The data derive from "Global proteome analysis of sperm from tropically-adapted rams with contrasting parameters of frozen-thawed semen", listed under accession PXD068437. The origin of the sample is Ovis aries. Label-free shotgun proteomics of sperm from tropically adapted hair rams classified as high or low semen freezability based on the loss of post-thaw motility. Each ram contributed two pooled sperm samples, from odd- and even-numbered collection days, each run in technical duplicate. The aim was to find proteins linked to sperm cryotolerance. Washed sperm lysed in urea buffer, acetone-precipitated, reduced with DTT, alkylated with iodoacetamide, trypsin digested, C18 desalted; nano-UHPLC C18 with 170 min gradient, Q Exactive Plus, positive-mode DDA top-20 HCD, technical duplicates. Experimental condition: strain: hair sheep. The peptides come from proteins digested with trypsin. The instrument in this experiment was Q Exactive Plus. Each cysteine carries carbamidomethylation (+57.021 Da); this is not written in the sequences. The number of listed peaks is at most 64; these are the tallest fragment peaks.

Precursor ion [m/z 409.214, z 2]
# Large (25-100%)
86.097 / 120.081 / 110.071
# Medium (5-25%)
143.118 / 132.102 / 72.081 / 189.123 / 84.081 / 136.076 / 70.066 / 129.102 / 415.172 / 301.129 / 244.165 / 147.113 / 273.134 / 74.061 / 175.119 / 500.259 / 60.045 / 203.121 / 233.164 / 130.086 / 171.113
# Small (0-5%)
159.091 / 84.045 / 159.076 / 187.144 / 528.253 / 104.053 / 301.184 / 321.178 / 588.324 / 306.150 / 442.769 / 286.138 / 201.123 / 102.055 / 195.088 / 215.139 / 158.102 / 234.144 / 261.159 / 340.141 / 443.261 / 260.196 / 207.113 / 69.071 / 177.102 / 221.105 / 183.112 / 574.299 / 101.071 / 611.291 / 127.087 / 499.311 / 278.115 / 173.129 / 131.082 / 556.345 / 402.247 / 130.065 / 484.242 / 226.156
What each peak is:
y1 +L: 132.102
y2 +G: 189.123
b2 +HY: 301.129
b4 +GG: 415.172
b5 +L: 528.253
y2-H2O: 171.113
b3-H2O: 340.141
b6-H2O: 611.291
b6-H2O²⁺: 306.150
a2: 273.134
a5: 500.259
internal-TG-CO: 131.082
internal-TG: 159.076
internal-LT-CO: 187.144
internal-LT: 215.139
internal-YGG: 278.115
immonium T: 74.061
immonium L/I: 86.097
immonium H: 110.071
immonium Y: 136.076
Proposed sequence: HYGGLTGL, 95%
Modified residues: none; Formula: C37H56N10O11; Monoisotopic mass: 816.4130 Da; Share of listed intensity explained: 50%; Bond coverage: 5 of 7; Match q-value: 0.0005; Neutral mass: 816.413 Da; Residues whose order the peaks leave open: H1-Y2